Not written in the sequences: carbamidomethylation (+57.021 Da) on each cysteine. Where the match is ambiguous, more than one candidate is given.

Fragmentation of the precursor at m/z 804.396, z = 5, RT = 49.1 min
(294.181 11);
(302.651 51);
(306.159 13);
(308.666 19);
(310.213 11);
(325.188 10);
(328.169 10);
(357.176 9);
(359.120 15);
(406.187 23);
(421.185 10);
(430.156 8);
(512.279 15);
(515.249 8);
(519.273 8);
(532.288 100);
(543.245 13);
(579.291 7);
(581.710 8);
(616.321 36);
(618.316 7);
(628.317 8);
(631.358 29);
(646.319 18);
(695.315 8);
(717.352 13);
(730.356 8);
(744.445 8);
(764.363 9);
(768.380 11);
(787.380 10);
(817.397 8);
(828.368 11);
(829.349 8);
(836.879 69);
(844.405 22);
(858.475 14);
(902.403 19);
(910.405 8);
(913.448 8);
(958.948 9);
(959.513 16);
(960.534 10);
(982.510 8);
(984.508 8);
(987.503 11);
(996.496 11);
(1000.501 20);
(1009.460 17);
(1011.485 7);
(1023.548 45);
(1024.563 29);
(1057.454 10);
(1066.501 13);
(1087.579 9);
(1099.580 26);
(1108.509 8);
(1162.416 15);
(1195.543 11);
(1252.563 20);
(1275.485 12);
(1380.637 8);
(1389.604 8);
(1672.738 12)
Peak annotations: 406.187 (y3), 519.273 (y4), 616.321 (y5), 308.666 (y5²⁺), 730.356 (y6), 787.380 (y7), 844.405 (y8), 1108.509 (y10), 1195.543 (y11), 1252.563 (y12), 1389.604 (y13), 695.315 (y13²⁺), 1672.738 (y16), 836.879 (y16²⁺), 902.403 (y17²⁺), 958.948 (y18²⁺), 1009.460 (y19²⁺), 646.319 (b7), 1000.501 (b11), 1099.580 (b12), 357.176 (y6-NH3²⁺), 828.368 (y16-NH3²⁺), 628.317 (b7-H2O), 982.510 (b11-H2O), 325.188 (NPL internal), 359.120 (NDE internal), 430.156 (ANDE internal)
Interpretation: ALSGGLM(ox)PVSAVLANDEIMLTIMPGEHGSTYGGNPLACR picked at isotope +2 [strong]
Elemental formula: C171H279N47O56S4
Calculated mass: 4014.9312 Da
Bond coverage: 17 of 38
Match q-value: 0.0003
Protein: Ornithine aminotransferase (EmuJ_001032200, U6I0U1)
Species: Echinococcus multilocularis
Observed mass: 4016.944 Da (M+2 peak)

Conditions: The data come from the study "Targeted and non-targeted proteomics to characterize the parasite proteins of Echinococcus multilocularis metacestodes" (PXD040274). Source species: Echinococcus multilocularis. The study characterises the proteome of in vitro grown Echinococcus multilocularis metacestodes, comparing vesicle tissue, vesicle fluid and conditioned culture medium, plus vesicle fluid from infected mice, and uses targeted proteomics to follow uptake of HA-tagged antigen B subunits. Recorded for this sample: material: metacestode vesicle tissue; method: nanoLC C18, Q Exactive, data-dependent label-free. Peptides were produced with trypsin as the protease. Fragmentation method: HCD.